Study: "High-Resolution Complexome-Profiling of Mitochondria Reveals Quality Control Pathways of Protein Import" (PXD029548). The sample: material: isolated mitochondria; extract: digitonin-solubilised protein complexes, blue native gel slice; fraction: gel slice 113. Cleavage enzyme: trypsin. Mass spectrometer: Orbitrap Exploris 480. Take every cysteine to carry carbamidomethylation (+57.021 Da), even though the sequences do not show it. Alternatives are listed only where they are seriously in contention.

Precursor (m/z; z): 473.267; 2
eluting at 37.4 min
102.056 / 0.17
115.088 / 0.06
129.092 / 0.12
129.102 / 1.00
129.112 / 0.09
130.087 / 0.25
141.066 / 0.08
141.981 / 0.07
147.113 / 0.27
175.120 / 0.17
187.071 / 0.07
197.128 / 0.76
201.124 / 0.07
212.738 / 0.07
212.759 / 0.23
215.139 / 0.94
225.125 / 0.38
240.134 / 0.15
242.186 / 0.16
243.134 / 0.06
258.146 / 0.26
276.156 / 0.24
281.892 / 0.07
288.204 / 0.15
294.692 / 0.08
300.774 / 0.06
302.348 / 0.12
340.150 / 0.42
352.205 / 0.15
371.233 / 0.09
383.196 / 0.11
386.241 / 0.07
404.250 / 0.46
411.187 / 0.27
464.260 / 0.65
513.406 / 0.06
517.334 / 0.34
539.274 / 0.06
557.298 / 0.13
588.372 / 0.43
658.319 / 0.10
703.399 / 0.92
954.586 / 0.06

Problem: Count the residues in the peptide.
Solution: It contains 8 residues.

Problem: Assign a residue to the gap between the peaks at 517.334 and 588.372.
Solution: Difference 71.038, in line with alanine (A) (residue mass 71.037).

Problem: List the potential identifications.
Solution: ELDALKEK
Confidence in the match: 99%

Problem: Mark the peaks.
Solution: a1 at 102.06, y1-H2O at 129.10, y1-NH3 at 130.09, y1 at 147.11, int. DA at 187.07, a2 at 215.14, b2-H2O at 225.13, int. LK at 242.19, b2 at 243.13, y2-H2O at 258.15, y2 at 276.16, y5++ at 294.69, b3-H2O at 340.15, y6++ at 352.21, y3-H2O at 386.24, y3 at 404.25, b4-H2O at 411.19, parent-H2O++ at 464.26, y4 at 517.33, y5 at 588.37, y6 at 703.40

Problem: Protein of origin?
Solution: NADH-cytochrome b5 reductase 2 (MCR1, P36060), residues 208 to 215.

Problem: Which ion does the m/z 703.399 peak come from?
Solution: The signal at m/z 703.399 is annotated y6: the last 6 residues (DALKEK), charge 1+.

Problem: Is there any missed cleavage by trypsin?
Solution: Missed after K6; count 1.